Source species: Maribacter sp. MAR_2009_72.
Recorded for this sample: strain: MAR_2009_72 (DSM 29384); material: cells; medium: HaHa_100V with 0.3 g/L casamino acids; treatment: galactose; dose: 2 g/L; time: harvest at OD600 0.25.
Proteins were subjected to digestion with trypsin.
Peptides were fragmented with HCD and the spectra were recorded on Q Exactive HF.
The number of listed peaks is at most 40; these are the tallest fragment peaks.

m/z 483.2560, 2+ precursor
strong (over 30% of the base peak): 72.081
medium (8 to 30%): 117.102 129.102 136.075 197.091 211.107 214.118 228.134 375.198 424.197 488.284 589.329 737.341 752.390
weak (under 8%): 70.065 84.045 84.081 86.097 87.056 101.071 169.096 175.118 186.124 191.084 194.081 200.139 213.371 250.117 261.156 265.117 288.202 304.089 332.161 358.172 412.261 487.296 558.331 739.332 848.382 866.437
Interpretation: VNYTLNNK, 0.99
Modifications: none
Molecular formula: C42H68N12O14
Share of listed intensity explained: 66%
Bonds covered: 6 of 7
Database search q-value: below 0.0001
Neutral mass: 964.497 Da
Residues whose order the peaks leave open: N7-K8
Peak labels: immonium V 72.08; immonium K-NH3 84.08; immonium L/I 86.10; immonium N 87.06; y1-H2O+ 129.10; immonium Y 136.08; a2+ 186.12; b2-NH3+ 197.09; int LN-CO 200.14; b2+ 214.12; int LN 228.13; y2+ 261.16; int YT 265.12; y3-NH3+ 358.17; y3+ 375.20; y4+ 488.28; y5+ 589.33; y6+ 752.39; y7+ 866.44